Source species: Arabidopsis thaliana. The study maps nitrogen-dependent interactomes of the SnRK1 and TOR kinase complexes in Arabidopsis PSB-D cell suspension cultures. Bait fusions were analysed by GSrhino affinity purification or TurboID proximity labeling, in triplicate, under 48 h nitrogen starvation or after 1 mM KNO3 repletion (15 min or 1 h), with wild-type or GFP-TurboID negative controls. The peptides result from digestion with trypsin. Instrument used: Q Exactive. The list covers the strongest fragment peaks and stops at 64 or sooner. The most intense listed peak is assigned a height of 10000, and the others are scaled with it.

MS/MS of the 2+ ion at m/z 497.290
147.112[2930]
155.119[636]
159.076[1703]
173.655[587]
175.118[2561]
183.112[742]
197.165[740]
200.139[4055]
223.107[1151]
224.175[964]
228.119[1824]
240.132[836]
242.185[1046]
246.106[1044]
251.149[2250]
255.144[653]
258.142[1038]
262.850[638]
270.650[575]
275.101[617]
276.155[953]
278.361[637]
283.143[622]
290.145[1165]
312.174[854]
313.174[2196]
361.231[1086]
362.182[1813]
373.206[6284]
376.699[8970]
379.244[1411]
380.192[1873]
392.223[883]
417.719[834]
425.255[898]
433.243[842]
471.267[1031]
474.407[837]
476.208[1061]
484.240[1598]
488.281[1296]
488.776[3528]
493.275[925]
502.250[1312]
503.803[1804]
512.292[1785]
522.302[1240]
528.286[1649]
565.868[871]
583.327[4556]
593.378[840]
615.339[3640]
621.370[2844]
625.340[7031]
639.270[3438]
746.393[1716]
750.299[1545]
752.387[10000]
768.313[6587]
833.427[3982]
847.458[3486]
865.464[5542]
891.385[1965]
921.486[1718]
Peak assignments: 147.112 y(1), 224.175 b(2)-H2O, 242.185 b(2), 251.149 int LH, 258.142 y(2)-H2O, 276.155 y(2), 361.231 b(3)-H2O, 362.182 int HLE-H2O, 373.206 y(3), 376.699 y(6)++, 379.244 b(3), 380.192 int HLE, 433.243 y(7)++, 484.240 y(4)-H2O, 488.281 precursor-H2O++, 488.776 precursor-NH3++, 493.275 int LHLE, 502.250 y(4), 593.378 a(5), 621.370 b(5), 752.387 y(6), 847.458 b(7)
Hits:
* KLHLEPEK - 99%
Formula: C45H76N12O13 | Calculated monoisotopic mass: 992.5655 Da | Backbone bonds with an ion: 7 of 7 | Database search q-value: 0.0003 | From protein: Phragmoplastin DRP1C (DRP1C, Q8LF21) | Residues: 495-502 | Species: Arabidopsis thaliana